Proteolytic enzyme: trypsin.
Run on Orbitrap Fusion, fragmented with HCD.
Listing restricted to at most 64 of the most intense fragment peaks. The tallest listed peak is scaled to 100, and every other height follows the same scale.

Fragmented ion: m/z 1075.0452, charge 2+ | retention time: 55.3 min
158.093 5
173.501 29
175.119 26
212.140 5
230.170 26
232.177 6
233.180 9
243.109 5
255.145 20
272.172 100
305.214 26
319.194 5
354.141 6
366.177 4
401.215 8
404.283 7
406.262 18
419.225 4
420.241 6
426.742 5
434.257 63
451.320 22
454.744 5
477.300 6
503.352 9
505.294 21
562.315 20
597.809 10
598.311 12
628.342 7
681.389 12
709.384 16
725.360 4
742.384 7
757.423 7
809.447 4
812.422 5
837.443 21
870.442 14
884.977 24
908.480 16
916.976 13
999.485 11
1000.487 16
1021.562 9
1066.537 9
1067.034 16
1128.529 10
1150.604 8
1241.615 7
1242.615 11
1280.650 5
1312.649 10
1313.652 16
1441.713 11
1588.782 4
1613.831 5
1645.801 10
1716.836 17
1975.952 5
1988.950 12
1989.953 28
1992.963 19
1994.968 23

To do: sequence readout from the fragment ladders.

The 2+ precursor ion, m/z 1075.0452, has neutral mass 2148.076 Da.

y ions read from the C-terminal end; the starting point is water plus a proton (19.018):
y1 175.119: +156.101 = R
y2 272.172: +97.053 = P
y3 401.215: +129.043 = E
y5 628.342: +227.127 = a gap that fits A + R, or L/I + N, or Q + V (order open)
y6 742.384: +114.042 = N
y7 870.442: +128.058 = Q
y8 999.485: +129.043 = E
y9 1128.529: +129.044 = E
y10 1241.615: +113.086 = L/I
y11 1312.649: +71.034 = A
Gap between the last y ion and the whole peptide (MH+): 836.43 = a gap (residues unknown)

b series from the N-terminal end, starting value H+ (1.007):
b1 434.257: +433.250 = E with the terminal +304.21
b2 505.294: +71.037 = A
b3 562.315: +57.021 = G
b4 709.384: +147.069 = F
b5 837.443: +128.059 = Q
b6 908.480: +71.037 = A
b7 1021.562: +113.082 = L/I
b8 1150.604: +129.042 = E

Putting the steps together: [+304.2071]-EAGFQALEEQN[227.127]EPR. This is not a full sequence. Leu and Ile weigh the same, so both are written L.

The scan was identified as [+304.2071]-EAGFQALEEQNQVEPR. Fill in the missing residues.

- QV: calculated 227.127, observed 227.127
Its calculated mass is 2148.077 Da, and the precursor gives 2148.076.

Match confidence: 99%
Ion assignments: y1-NH3 158.093, y1 175.119, internal QN 243.109, y2-NH3 255.145, y2 272.172, tag ion 305.214, y3 401.215, a1 406.262, b1 434.257, a2 477.300, b2 505.294, b3 562.315, y5 628.342, a4 681.389, b4 709.384, y6-NH3 725.360, y6 742.384, a5 809.447, b5 837.443, y7 870.442, b6 908.480, y8 999.485, b7 1021.562, precursor-NH3 2+ 1066.537, precursor-NH3 2+ isotope 1067.034, y9 1128.529, b8 1150.604, y10 1241.615, y11 1312.649